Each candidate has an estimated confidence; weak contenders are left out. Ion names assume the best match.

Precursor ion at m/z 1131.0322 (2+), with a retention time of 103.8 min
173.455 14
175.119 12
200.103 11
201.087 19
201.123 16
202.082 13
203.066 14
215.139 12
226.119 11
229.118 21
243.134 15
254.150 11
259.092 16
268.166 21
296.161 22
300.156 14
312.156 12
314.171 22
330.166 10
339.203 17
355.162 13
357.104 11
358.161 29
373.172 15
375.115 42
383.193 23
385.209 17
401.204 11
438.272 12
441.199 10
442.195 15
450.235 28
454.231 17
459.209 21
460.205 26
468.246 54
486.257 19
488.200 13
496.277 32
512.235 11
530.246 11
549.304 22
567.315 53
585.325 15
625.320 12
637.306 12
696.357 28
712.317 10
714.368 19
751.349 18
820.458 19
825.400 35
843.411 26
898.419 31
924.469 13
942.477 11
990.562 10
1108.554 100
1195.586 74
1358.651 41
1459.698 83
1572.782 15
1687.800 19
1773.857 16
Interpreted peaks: 175.119 = y1+ | 203.066 = b2+ | 357.104 = b4-H2O+ | 373.172 = SDGI internal | 375.115 = b4+ | 460.205 = a5+ | 488.200 = b5+ | 637.306 = y5+ | 751.349 = y6+ | 898.419 = y7+ | 1108.554 = y9+ | 1195.586 = y10+ | 1358.651 = y11+ | 1459.698 = y12+ | 1572.782 = y13+ | 1773.857 = y15+
Best match: DSDGISNITYSPIFNNNFSR
Estimated confidence: 0.99
Runners-up: -
PTMs: none | Calculated monoisotopic mass: 2260.0396 Da | Error: +4.5 ppm | Intensity explained: 37% | Bond coverage: 12 of 19 | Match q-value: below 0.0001 | Protein match: DUF2207 domain-containing protein (HMPREF0397_0905, D5RCH0) | Position in protein: 535-554 | Protein's organism: Fusobacterium nucleatum

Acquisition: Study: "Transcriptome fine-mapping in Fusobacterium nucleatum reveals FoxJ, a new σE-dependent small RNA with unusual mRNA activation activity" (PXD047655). Source species: Fusobacterium nucleatum subsp. nucleatum ATCC 23726. Recorded for this sample: strain: ATCC 23726; material: cells; genome: NZ_CP028109.1. Protein cleavage by trypsin. Fragment spectra were generated by HCD and measured on Orbitrap Fusion.